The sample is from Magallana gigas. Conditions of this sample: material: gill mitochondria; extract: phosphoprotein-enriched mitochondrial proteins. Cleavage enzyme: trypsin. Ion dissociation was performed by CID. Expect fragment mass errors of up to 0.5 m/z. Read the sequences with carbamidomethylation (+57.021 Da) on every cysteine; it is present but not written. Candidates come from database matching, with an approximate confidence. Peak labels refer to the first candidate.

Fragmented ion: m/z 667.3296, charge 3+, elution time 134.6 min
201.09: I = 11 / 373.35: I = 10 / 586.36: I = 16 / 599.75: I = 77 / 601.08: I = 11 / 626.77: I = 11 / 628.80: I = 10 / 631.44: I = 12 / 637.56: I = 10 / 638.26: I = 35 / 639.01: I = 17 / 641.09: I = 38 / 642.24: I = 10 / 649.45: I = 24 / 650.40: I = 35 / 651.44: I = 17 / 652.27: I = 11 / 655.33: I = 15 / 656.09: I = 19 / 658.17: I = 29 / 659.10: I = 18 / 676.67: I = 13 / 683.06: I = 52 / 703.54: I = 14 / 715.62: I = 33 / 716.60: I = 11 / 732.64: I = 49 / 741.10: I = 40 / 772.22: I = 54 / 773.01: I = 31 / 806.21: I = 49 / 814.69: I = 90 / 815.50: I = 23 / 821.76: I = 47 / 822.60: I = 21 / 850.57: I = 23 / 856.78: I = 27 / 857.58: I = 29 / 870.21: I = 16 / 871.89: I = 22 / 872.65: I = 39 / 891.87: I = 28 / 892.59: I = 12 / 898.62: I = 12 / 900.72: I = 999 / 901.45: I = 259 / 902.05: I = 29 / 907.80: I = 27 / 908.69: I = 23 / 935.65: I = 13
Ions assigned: 649.45 b6; 650.40 b11 2+; 741.10 y12 2+; 814.69 y13 2+; 871.89 y14 2+; 900.72 y15 2+
Best candidate: SLGDFEVQYIFDPDAKR
Probability: 90%
Modifications: none
Formula: C91H134N22O29
Monoisotopic mass: 1998.9687 Da
Intensity explained: 48%
Observed mass: 1998.967 Da
Order taken from the database: S1-L2, V7-F11, D12-R17